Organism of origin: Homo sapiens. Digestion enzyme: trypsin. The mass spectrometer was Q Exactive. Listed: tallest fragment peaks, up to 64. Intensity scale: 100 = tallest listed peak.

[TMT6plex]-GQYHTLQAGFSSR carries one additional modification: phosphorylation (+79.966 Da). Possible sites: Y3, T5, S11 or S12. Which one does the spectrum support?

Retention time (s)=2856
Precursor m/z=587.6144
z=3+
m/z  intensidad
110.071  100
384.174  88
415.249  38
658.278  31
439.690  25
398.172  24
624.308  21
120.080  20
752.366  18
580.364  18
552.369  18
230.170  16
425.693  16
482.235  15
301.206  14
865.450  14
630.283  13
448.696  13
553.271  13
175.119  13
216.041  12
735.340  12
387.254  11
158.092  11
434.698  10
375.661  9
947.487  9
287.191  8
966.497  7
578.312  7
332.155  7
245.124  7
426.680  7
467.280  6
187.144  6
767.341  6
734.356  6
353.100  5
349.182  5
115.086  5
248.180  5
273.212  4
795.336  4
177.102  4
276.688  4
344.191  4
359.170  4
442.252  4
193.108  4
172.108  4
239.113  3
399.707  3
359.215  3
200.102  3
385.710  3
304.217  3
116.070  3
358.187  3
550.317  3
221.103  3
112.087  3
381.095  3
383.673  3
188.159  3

The observation of b4++ at 398.172, b3+ at 658.278 and y9+ at 966.497 is consistent with Y3 and inconsistent with T5. When tested against b4++ at 398.172, y6+ at 624.308 and b3+ at 658.278, the placement at Y3 holds and the placement at S11 does not. Ion(s) b4++ at 398.172, y6+ at 624.308 and b3+ at 658.278: match for Y3, no match for S12. The modification is assigned to Y3: [TMT6plex]-GQY[Phospho]HTLQAGFSSR.

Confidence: 0.99
Fragment ions: 110.071 (immonium H); 112.087 (immonium R-NH3); 120.080 (immonium F); 158.092 (y1-NH3+); 172.108 (int(QA-CO)); 175.119 (y1+); 200.102 (int(QA)); 216.041 (immonium Y(ph)); 221.103 (int(HT-H2O)); 230.170 (cleaved tag); 239.113 (int(HT)); 245.124 (y2-NH3+); 287.191 (b1+); 332.155 (y3-NH3+); 349.182 (y3+); 353.100 (int(Y[Phospho]H-CO)); 381.095 (int(Y[Phospho]H)); 387.254 (a2+); 398.172 (b4++); 415.249 (b2+); 439.690 (b5-H2O++); 448.696 (b5++); 553.271 (y5+); 624.308 (y6+); 630.283 (a3+); 658.278 (b3+); 734.356 (y7-H2O+); 735.340 (y7-NH3+); 752.366 (y7+); 767.341 (a4+); 795.336 (b4+); 865.450 (y8+); 966.497 (y9+)